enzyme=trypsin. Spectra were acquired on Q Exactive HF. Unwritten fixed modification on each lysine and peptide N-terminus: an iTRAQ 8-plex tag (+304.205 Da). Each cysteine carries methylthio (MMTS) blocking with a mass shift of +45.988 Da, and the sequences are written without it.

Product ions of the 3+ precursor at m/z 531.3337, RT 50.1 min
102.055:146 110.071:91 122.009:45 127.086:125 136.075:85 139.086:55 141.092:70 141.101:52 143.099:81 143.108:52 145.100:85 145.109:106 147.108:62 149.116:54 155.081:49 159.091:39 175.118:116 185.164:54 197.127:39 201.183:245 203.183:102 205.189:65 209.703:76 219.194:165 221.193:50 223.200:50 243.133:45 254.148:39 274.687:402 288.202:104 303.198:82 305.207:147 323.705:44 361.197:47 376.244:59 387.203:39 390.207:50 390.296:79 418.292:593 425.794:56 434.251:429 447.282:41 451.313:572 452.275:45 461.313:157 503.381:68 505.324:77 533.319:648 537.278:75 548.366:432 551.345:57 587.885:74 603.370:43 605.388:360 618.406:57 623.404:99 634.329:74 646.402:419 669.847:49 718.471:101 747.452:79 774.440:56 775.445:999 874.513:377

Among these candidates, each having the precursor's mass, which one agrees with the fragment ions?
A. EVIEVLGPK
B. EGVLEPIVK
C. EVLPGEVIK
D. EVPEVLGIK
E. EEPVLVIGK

A, namely EVIEVLGPK. b and y ions matched in the spectrum: 11 for A, 2 for B, 4 for C, 3 for D and 2 for E.

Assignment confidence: 0.99
Marked peaks:
102.055 imm E
127.086 int(GP-CO)
155.081 int(GP)
243.133 int(IE)
274.687 y2++
303.198 y3++
434.251 b1
451.313 y1
505.324 a2
533.319 b2
548.366 y2
605.388 y3
618.406 a3
646.402 b3
718.471 y4
747.452 a4
775.445 b4
874.513 b5